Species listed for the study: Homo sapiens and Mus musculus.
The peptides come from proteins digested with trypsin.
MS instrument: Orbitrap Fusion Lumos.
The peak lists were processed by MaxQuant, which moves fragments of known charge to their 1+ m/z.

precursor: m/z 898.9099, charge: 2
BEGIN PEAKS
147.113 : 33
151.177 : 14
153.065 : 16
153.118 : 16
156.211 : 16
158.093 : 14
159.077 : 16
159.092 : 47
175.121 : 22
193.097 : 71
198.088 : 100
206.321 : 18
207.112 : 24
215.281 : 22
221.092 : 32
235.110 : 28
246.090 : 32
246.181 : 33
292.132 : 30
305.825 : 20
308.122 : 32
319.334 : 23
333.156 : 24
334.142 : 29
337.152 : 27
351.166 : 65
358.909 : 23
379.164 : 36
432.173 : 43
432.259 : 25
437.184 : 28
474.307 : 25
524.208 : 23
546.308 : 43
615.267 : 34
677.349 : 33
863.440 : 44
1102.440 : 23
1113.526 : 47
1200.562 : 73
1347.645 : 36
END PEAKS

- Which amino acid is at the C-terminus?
  That is lysine (K).

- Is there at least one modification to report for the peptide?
  None.

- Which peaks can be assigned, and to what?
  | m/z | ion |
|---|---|
| 147.113 | y1 +K |
| 246.181 | y2 +V |
| 432.259 | y3 +W |
| 546.308 | y4 +N |
| 677.349 | y5 +M |
| 863.440 | y6 +W |
| 1113.526 | y8 +SY |
| 1200.562 | y9 +S |
| 1347.645 | y10 +F |
| 159.077 | b2 +AS |
| 379.164 | b4 +GY |
| 198.088 | b3-H2O |
| 351.166 | a4 |
| 193.097 | internal-GY-CO |
| 207.112 | internal-YA-CO |
| 221.092 | internal-GY |
| 235.110 | internal-YA |
| 246.090 | internal-MN |
| 292.132 | internal-GYA |
| 432.173 | internal-WMN |
| 437.184 | internal-SYW |
| 159.092 | imm(W) |

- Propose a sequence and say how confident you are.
  ASGYAFSSYWMNWVK [high, 99%]

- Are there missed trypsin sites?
  Zero.

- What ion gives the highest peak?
  The peak at m/z 198.088 belongs to b3-H2O, i.e. the first 3 residues (ASG), charge 1+ after loss of water.